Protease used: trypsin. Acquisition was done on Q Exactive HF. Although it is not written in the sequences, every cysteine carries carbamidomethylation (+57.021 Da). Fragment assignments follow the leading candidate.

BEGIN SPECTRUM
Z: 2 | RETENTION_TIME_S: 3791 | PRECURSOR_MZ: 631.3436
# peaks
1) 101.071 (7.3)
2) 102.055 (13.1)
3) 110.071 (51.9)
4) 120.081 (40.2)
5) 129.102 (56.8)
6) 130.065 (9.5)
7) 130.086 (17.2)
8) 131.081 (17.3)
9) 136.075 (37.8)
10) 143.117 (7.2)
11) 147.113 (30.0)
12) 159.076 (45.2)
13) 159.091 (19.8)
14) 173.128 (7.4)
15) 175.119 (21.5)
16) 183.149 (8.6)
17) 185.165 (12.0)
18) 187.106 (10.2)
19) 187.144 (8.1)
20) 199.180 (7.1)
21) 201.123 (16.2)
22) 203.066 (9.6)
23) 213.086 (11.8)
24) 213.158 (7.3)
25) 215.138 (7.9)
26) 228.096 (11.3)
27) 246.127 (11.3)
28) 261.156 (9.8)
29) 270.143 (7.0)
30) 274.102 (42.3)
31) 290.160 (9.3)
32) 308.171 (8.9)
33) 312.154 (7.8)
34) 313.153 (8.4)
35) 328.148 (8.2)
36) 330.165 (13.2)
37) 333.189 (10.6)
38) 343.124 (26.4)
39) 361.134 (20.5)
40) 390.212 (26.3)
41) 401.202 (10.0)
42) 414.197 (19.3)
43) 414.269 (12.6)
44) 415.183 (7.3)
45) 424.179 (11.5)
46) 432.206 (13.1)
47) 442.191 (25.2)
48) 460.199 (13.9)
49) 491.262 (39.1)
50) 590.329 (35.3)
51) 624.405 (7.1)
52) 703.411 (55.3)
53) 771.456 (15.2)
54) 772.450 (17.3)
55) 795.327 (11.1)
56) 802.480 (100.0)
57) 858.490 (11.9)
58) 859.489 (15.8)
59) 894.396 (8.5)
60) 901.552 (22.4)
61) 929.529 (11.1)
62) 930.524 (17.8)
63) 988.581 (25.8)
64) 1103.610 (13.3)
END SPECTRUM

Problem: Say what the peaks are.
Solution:
147.113 → y1
333.189 → y2
390.212 → y3
491.262 → y4
590.329 → y5
703.411 → y6
802.480 → y7
901.552 → y8
988.581 → y9
1103.610 → y10
159.076 → b2
274.102 → b3
361.134 → b4
460.199 → b5
129.102 → y1-18
130.086 → y1-17
343.124 → b4-18
442.191 → b5-18
131.081 → a2
432.206 → a5
173.128 → int(VT-28)
185.165 → int(VI-28)
187.106 → int(SV)
201.123 → int(VT)
203.066 → int(DS)
213.158 → int(VI)
401.202 → int(DSVV)
159.091 → imm(W)

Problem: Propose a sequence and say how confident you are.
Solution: TGDSVVIVTGWK (high, 99%)

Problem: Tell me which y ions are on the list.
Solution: y1, y2, y3, y4, y5, y6, y7, y8, y9 and y10.

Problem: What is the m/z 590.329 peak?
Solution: Assignment for m/z 590.329: y5, i.e. the last 5 residues (VTGWK), charge 1+.

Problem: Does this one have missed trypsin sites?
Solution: No, none.